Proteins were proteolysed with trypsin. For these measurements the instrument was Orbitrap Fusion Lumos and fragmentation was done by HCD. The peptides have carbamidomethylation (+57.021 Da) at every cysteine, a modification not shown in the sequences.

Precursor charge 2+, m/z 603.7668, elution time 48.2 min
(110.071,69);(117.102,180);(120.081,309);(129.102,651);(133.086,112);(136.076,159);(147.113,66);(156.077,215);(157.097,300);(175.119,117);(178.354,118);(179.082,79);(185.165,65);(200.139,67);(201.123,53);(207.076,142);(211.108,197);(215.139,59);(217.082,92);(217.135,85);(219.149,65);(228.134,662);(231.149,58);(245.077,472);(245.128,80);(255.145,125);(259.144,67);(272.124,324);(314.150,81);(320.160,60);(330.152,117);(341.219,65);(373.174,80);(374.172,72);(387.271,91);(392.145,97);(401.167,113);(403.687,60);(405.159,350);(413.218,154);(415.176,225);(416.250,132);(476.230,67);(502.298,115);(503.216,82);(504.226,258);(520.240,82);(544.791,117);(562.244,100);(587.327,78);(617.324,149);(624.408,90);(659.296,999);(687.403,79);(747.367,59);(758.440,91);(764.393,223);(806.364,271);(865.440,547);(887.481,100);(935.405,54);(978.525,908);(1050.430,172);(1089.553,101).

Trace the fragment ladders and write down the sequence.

Precursor m/z 603.7668, charge 2+, neutral mass 1205.519 Da.

y series from the C-terminal end, starting value H2O + H+ (19.018):
y1 156.077: +137.059 = H
y2 255.145: +99.068 = V
y3 415.176: +160.031 = C(+57.02)
y4 562.244: +147.068 = F
y5 659.296: +97.052 = P
y6 806.364: +147.068 = F
y7 935.405: +129.041 = E
y8 1050.430: +115.025 = D
Last y ion to MH+: 156.10 = a gap, perhaps R, or G + V

From a start of one proton (1.007), the b ions read from the N-terminal end:
b? 157.097: +156.090 = a gap, perhaps R, or G + V
b? 272.124: +115.027 = D
b? 401.167: +129.043 = E

Combined: [156.090 Da]DEFPFCVH. These steps give only the mass of each gap.

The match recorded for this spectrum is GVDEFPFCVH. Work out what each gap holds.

GV accounts for the 156.090 gap (calc. 156.090).
Its calculated mass is 1205.518 Da, and the precursor gives 1205.519.

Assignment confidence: secure
Labelled peaks: 110.071 is immonium H, 120.081 is immonium F, 129.102 is a2, 156.077 is y1, 157.097 is b2, 255.145 is y2, 272.124 is b3, 330.152 is y5++, 373.174 is a4, 374.172 is EFP internal, 392.145 is DEF internal, 401.167 is b4, 403.687 is y6++, 405.159 is PFC internal, 415.176 is y3, 504.226 is PFCV internal, 562.244 is y4, 659.296 is y5, 806.364 is y6, 935.405 is y7, 1050.430 is y8